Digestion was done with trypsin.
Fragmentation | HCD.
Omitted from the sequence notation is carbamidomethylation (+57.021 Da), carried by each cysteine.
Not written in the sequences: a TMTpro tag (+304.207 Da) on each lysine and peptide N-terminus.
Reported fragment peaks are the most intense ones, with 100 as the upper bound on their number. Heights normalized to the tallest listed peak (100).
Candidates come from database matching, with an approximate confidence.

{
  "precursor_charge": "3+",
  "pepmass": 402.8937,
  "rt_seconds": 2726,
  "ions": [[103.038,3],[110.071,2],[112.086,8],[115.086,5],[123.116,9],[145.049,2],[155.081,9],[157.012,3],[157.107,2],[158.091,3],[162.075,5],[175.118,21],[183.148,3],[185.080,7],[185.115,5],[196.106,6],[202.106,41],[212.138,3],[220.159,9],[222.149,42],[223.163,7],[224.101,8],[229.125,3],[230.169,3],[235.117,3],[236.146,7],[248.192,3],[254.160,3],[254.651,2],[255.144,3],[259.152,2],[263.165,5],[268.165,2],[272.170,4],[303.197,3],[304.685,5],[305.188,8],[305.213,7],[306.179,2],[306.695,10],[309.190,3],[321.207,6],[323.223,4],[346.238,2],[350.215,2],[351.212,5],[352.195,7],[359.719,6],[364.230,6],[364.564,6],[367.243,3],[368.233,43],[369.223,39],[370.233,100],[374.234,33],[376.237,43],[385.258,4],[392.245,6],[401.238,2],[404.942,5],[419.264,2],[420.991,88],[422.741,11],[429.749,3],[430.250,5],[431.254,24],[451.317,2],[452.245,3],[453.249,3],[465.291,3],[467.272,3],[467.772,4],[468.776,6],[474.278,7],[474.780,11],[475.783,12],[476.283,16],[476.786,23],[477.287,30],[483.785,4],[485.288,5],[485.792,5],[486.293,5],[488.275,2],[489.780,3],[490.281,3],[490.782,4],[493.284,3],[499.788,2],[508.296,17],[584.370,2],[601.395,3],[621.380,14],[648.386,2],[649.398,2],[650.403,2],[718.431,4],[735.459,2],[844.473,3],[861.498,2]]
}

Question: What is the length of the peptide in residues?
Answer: Its length is 7 residues.

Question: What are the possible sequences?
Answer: S[Phospho]PLRPPR, probability 99%

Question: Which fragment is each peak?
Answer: 112.086 is imm R-17, 157.107 is y1-18, 158.091 is y1-17, 175.118 is y1, 185.115 is y3^2, 254.160 is y2-18, 254.651 is y4-17^2, 255.144 is y2-17, 263.165 is y4^2, 272.170 is y2, 305.213 is tag ion, 351.212 is y3-18, 352.195 is y3-17, 359.719 is y6-17^2, 367.243 is int(PLR), 368.233 is y6^2, 369.223 is y3, 370.233 is precursor-98^3, 419.264 is b5-98^2, 508.296 is y4-17, 584.370 is b3-98, 621.380 is y5-17, 718.431 is y6-17, 735.459 is y6

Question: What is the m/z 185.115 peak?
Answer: Ion y3^2 is the peak at m/z 185.115: the last 3 residues (PPR), charge 2+.

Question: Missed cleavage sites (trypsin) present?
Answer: Count: 0.

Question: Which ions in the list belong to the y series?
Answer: y1, y2, y3, y4 and y6.